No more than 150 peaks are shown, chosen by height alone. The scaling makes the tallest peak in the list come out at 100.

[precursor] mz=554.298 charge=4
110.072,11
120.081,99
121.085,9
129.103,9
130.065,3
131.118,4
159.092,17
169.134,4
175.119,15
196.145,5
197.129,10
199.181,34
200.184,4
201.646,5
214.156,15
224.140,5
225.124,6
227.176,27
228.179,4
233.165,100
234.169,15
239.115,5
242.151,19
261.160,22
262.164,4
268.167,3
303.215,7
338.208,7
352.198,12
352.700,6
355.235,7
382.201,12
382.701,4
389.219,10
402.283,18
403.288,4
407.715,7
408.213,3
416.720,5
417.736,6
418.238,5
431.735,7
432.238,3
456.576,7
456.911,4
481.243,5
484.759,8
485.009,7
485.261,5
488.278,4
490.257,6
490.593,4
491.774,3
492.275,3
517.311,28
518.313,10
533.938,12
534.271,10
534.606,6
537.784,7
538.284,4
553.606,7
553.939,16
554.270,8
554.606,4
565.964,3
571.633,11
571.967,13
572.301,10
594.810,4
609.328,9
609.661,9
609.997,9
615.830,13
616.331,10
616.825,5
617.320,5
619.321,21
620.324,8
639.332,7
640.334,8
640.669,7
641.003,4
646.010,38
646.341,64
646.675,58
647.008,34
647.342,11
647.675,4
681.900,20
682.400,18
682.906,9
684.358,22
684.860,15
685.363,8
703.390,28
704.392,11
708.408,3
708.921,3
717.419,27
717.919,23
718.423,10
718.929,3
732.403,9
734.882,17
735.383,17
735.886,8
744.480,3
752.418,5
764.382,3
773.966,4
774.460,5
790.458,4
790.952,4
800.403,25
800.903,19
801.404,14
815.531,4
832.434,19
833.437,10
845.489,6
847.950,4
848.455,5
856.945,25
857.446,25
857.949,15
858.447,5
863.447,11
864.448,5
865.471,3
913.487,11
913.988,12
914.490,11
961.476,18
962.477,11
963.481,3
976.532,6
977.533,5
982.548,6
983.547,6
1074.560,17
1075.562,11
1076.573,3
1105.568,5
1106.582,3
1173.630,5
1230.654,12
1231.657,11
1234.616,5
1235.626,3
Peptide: FLQLLMTHGVLEEWDVKR - 0.99
Share of listed intensity explained: 62%; Bond coverage: 16 of 17; Organism: Homo sapiens; Neutral mass: 2213.163 Da
Peak labels:
ion	m/z
a2	233.165
Imm-F	120.081
internal LL-CO	199.181
y5	703.390
y4	517.311
internal LL	227.176
y13++	800.403
y14++	856.945
y14++ isotope	857.446
b2	261.160
y11++	684.358
y13++ isotope	800.903
y6	832.434
internal LQ	242.151
y7	961.476
y3	402.283
y8	1074.560
y12++	734.882
y12++ isotope	735.383
Imm-W	159.092
internal LQ-CO	214.156
y1	175.119
a2 isotope	234.169
y14++ 2nd isotope	857.949
y11++ isotope	684.860
y13++ 2nd isotope	801.404
y14+++ isotope	571.967
y10++	615.830
y15++ isotope	913.988
y13+++	533.938
y10	1230.654
y5++	352.198
y7 isotope	962.477
y15++	913.487
Imm-H	110.072
y15++ 2nd isotope	914.490
y10 isotope	1231.657
y14+++	571.633
y8 isotope	1075.562
y5 isotope	704.392
y4 isotope	518.313
b3	389.219
y10++ isotope	616.331
y14+++ 2nd isotope	572.301
y13+++ isotope	534.271
y6 isotope	833.437
y15+++ isotope	609.661
y15+++ 2nd isotope	609.997
y15+++	609.328
Imm-F isotope	121.085
y12++ 2nd isotope	735.886
y11++ 2nd isotope	685.363
y8++	537.784
y2	303.215
y6-H2O++	407.715
y11+++	456.576
internal LQL	355.235
y12+++	490.257
y13+++ 2nd isotope	534.606
y5++ isotope	352.700
y6++	416.720
y14++ 3rd isotope	858.447
y7++	481.243
y3++	201.646
y9	1173.630
internal TH	239.115
b2 isotope	262.164
y12+++ isotope	490.593
internal LL isotope	228.179
y11+++ isotope	456.911
y8++ isotope	538.284
y3 isotope	403.288
internal LL-CO isotope	200.184
y8 2nd isotope	1076.573
y7 2nd isotope	963.481
y6-H2O++ isotope	408.213

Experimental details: Taxonomy: Homo sapiens. The digestion used trypsin. The technique used to fragment the peptides was HCD.